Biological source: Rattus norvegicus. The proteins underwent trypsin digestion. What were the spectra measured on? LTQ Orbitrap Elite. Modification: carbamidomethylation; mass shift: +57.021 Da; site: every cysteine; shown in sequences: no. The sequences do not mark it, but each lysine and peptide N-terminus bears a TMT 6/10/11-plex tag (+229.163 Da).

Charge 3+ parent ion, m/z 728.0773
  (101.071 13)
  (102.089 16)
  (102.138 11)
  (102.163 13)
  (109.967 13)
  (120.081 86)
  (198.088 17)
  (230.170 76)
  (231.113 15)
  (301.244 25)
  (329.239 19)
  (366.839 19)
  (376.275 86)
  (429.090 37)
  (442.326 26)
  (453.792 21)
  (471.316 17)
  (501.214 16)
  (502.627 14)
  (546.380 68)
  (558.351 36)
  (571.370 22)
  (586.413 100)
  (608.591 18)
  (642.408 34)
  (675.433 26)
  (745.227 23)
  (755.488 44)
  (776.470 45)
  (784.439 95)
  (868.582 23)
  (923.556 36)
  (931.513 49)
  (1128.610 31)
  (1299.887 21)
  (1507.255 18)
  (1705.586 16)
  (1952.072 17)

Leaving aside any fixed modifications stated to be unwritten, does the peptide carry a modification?
No reportable modification.

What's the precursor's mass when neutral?
The value is 2181.210 Da, the product of (m/z − 1.00728) and 3.

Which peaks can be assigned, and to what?
376.275: y(1), 546.380: y(3), 675.433: y(4), 776.470: y(5), 923.556: y(6), 471.316: b(2), 558.351: b(3), 784.439: b(5), 931.513: b(6), 1128.610: b(8)-18, 101.071: imm(Q), 120.081: imm(F), 230.170: cleaved tag

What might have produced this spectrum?
LQSPEFQSLFTEGLK
Certainty: secure, 99%
Other candidates: nothing close

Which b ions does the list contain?
b2, b3, b5 and b6.

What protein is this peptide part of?
CCA tRNA nucleotidyltransferase 1, mitochondrial (Trnt1, Q4VBH2), residues 32 to 46; the same sequence is also encoded elsewhere (other genes: 2).

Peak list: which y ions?
y1, y3, y4, y5 and y6.